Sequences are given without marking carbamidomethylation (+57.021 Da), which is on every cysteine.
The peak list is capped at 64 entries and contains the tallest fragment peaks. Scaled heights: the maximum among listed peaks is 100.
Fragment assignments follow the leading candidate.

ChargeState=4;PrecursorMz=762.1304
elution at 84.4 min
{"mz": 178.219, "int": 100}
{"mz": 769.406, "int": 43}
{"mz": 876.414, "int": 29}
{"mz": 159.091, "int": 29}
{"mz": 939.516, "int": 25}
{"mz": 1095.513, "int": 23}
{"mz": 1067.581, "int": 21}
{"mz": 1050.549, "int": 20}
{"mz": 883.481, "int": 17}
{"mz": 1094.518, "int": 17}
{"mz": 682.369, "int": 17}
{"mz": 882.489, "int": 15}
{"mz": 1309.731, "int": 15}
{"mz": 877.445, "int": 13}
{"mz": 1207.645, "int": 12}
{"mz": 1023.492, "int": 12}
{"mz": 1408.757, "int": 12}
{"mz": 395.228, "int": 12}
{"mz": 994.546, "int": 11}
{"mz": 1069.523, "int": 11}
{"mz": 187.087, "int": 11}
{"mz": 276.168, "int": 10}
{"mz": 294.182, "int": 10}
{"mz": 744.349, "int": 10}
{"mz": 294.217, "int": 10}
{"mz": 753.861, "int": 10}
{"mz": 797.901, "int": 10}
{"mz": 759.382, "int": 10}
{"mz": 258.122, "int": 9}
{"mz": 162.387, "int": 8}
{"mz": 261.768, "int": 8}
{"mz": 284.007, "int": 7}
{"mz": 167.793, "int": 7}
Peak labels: 395.228 -> y3; 682.369 -> y6; 769.406 -> y7; 882.489 -> y8; 939.516 -> y9; 1067.581 -> y10; 1309.731 -> y11; 1408.757 -> y12; 276.168 -> b2; 876.414 -> b7; 1023.492 -> b8; 1094.518 -> b9; 1050.549 -> y10-17; 258.122 -> int(AW); 159.091 -> imm W; 1095.513 -> b9 13C
Call: FKNEEEVFAWNNEVK[+114.0429]QGLSSSIFTK (confidence 99%)
Mods: a diglycine remnant of ubiquitin on K15
Chemical formula: C137H205N35O44
Theoretical neutral mass: 3044.4880 Da
Precursor error: +1.5 ppm
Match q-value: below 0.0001
Organism: Homo sapiens
Residues whose order the peaks leave open: F1-K2, N3-V7, W10-E13, S20-I22, F23-K25

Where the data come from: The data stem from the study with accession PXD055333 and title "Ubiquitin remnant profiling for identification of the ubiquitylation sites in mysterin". The sample comes from Homo sapiens. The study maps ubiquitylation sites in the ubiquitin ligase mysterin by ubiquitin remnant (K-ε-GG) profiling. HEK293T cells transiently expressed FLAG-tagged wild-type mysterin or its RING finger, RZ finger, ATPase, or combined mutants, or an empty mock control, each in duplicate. Digestion protease: trypsin. Recorded with HCD fragmentation (instrument: Orbitrap Fusion Lumos).